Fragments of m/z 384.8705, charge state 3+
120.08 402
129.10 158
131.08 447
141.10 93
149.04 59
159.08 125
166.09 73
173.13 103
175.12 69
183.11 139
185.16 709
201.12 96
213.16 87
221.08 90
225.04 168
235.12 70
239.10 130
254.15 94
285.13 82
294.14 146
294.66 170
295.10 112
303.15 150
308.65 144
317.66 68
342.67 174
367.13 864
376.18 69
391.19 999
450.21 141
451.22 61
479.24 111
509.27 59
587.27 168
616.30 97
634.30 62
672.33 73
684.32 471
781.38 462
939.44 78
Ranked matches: no reliable match
Precursor neutral mass: 1151.590 Da

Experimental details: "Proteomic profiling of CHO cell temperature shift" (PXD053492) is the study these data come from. Taxon: Cricetulus griseus. Sample details: strain: CHO-K1 (monoclonal antibody producing); material: cells; medium: SFM-II; treatment: temperature shift to 31 °C. Proteins were proteolysed with trypsin. Tandem mass spectra were obtained on Orbitrap Eclipse by means of HCD fragmentation.